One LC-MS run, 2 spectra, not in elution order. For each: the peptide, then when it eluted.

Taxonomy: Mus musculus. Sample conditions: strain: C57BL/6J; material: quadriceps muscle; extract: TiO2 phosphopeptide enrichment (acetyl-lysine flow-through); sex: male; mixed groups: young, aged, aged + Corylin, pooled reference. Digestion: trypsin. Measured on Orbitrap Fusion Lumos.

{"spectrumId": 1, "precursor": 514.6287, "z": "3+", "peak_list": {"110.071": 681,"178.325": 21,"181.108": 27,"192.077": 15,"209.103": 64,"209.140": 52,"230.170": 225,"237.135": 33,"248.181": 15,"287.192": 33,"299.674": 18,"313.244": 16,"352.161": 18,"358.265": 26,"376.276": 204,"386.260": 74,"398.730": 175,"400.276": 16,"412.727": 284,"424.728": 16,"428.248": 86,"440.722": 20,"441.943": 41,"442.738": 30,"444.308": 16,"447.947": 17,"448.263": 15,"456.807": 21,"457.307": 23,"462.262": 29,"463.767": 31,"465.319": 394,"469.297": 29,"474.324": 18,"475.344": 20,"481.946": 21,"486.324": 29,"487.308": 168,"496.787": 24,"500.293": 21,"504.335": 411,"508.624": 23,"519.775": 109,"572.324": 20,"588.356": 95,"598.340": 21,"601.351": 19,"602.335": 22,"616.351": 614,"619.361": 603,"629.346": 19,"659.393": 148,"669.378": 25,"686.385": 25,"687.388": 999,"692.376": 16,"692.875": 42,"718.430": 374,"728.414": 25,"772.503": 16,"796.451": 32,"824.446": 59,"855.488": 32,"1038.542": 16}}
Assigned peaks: 687.388 = b5, 110.071 = imm(H), 616.351 = b4, 619.361 = y3, 504.335 = y2, 718.430 = y4, 412.727 = b6++, 230.170 = tag ion, 376.276 = y1, 487.308 = b3, 659.393 = a5, 519.775 = b8++, 588.356 = a4, 428.248 = y5++, 386.260 = b2, 209.103 = AH internal, 824.446 = b6, 209.140 = HV-CO internal, 237.135 = HV internal, 287.192 = b1, 855.488 = y5, 796.451 = a6, 463.767 = y6++, 486.324 = y2-H2O, 469.297 = b3-H2O, 462.262 = b7++, 181.108 = AH-CO internal, 358.265 = a2, 669.378 = b5-H2O, 508.624 = precursor-H2O+++, 602.335 = y3-NH3, 598.340 = b4-H2O, 601.351 = y3-H2O, 352.161 = HVD internal, 1038.542 = b8
Match: (tmt)-GVTEAHVDQK(tmt)
Confidence: secure
Recorded at 24.1 min

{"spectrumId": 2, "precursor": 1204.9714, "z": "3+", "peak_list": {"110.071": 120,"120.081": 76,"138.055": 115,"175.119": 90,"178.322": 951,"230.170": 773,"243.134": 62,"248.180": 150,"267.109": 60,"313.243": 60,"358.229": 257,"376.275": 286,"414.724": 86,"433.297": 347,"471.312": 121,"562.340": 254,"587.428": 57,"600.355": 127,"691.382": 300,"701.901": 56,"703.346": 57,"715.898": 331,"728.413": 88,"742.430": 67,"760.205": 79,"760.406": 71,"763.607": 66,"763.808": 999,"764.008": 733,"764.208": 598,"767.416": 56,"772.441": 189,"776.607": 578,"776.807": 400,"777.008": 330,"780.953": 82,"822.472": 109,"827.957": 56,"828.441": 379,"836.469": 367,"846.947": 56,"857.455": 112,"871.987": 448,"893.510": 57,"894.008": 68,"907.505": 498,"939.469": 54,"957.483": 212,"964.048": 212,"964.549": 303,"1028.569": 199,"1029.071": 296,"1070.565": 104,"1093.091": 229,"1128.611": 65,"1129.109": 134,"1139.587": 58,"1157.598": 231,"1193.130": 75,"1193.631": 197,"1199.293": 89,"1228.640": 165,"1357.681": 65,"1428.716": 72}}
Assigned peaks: 230.170 = tag ion, 907.505 = b12++, 871.987 = b11++, 828.441 = y5, 836.469 = b10++, 433.297 = y2, 715.898 = b8++, 964.549 = b13++ iso1, 691.382 = y4, 1029.071 = b14++ iso1, 376.275 = y1, 358.229 = b1, 562.340 = y3, 1157.598 = y8, 1093.091 = b15++, 957.483 = y6, 964.048 = b13++, 1028.569 = b14++, 1193.631 = b17++ iso1, 772.441 = b9++, 1228.640 = y9, 1129.109 = b16++ iso1, 600.355 = b3, 471.312 = b2, 110.071 = imm(H), 857.455 = b5, 1070.565 = y7, 1199.293 = precursor-NH3+++, 728.413 = b4, 414.724 = y5++, 1193.130 = b17++, 1428.716 = y11, 1128.611 = b16++, 1357.681 = y10, 243.134 = IE internal, 267.109 = EH internal, 1139.587 = y8-H2O, 827.957 = b10-NH3++, 939.469 = y6-H2O
Match: (tmt)-QIEQEK(tmt)SELQAALEEAEASLEHEEGK(tmt)
Confidence: secure
Recorded at 79.6 min